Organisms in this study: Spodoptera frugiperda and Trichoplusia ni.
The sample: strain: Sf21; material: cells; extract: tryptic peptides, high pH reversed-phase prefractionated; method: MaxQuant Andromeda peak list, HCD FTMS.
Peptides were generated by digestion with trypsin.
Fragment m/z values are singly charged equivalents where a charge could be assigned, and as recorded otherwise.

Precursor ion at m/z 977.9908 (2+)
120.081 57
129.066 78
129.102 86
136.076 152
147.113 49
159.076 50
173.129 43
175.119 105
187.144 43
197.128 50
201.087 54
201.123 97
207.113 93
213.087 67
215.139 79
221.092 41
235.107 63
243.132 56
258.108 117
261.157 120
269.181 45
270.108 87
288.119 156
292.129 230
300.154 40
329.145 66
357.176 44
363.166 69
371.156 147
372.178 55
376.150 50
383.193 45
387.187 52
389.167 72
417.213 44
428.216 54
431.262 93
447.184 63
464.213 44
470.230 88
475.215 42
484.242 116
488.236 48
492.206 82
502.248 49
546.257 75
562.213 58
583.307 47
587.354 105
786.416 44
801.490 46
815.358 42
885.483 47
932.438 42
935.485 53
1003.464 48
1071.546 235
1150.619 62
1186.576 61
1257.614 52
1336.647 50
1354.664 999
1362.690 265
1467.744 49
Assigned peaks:
- imm F, 120.081
- imm Y, 136.076
- a2, 173.129
- y1, 175.119
- b2, 201.123
- int TGE-18, 270.108
- int TGE, 288.119
- b4, 387.187
- int TGET, 389.167
- b5-18, 470.230
- b5, 488.236
- b6-18, 583.307
- y6, 786.416
- y7, 885.483
- y9, 1071.546
- y10, 1186.576
- y11, 1257.614
- y12-18, 1336.647
- y12, 1354.664
- y13, 1467.744
Proposed peptides:
- VTGETIPADGEVFSYTLR (confident, 99%)
Elemental formula: C87H135N21O30; Theoretical neutral mass: 1953.9684 Da; Error: -0.7 ppm; Observed mass: 1953.967 Da; Stretches of unproven order: V1-T2, G3-E4, G10-E11, F13-L17